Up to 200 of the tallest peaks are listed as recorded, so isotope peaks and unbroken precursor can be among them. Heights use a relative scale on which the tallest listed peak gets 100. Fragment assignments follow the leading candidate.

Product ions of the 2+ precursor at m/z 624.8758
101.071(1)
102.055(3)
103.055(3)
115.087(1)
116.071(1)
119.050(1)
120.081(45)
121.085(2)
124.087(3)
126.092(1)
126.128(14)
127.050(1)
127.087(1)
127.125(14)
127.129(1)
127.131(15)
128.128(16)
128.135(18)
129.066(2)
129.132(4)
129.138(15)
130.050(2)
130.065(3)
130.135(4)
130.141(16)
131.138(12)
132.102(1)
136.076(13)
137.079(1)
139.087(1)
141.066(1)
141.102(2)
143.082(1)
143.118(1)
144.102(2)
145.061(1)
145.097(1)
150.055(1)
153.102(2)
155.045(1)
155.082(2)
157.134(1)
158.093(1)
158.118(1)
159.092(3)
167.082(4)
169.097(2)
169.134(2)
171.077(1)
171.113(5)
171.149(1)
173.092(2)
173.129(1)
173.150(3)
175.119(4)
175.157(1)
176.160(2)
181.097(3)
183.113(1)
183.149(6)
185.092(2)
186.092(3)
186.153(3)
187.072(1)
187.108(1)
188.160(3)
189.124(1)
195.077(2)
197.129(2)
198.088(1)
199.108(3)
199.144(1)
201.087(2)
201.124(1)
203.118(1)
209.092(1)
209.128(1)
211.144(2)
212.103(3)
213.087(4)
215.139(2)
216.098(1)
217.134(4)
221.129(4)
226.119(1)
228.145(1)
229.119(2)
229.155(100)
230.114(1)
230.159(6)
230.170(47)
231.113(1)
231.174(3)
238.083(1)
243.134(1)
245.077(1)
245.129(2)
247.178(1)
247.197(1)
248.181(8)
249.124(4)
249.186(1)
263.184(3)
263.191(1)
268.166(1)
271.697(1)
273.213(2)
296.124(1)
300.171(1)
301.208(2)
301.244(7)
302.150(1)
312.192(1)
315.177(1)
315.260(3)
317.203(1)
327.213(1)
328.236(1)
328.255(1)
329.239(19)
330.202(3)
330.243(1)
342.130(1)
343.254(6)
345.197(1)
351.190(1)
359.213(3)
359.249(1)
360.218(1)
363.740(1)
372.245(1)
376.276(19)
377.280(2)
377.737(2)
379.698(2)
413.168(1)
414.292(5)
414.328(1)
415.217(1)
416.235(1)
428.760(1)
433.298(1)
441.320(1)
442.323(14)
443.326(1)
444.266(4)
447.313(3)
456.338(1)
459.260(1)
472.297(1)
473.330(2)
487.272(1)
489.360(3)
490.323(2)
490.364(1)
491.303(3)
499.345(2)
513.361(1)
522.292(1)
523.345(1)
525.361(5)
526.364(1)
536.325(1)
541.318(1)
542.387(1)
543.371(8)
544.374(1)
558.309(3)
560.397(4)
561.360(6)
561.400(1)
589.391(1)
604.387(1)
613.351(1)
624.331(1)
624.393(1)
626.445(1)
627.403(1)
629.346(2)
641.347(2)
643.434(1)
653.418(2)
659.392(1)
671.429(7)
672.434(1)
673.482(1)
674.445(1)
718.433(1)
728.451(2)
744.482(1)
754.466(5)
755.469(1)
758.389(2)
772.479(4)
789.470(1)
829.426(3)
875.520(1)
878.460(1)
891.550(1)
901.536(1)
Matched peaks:
132.102 y1 +L
229.155 y2 +P
330.202 y3 +T
329.239 b1 +(tmt)-V
442.323 b2 +L
543.371 b3 +T
671.429 b4 +Q
772.479 b5 +T
211.144 y2-18
312.192 y3-18
459.260 y4-18
525.361 b3-18
653.418 b4-18
754.466 b5-18
901.536 b6-18
301.244 a1
414.328 a2
643.434 a4
744.482 a5
171.113 int. TP-28
181.097 int. TP-18
197.129 int. LT-18
199.108 int. TP
212.103 int. TQ-18
215.139 int. LT
221.129 int. TF-28
230.114 int. TQ
231.113 int. TF-18
249.124 int. TF
101.071 immonium Q
120.081 immonium F
230.170 whole tag
126.128 reporter
127.125 reporter
127.129 reporter
127.131 reporter
128.128 reporter
128.135 reporter
129.132 reporter
129.138 reporter
130.135 reporter
130.141 reporter
131.138 reporter
121.085 immonium F 13C
230.159 y2 13C
231.174 whole tag 13C
330.243 b1 13C
443.326 b2 13C
526.364 b3-18 13C
544.374 b3 13C
672.434 b4 13C
755.469 b5-18 13C
Matches:
1. (tmt)-VLTQTFTPL	99%
Molecular formula: C56[13C]4H98N11[15N]O16 | Monoisotopic mass: 1247.7328 Da | Explained intensity: 63% | Measured neutral mass: 1247.737 Da | Peptide ends: one end was not made by the enzyme

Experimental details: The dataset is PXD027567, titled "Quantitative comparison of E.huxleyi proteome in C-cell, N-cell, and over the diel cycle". Source species: Emiliania huxleyi. The proteins were cleaved with trypsin. Acquisition details: instrument Q Exactive HF, fragmentation HCD.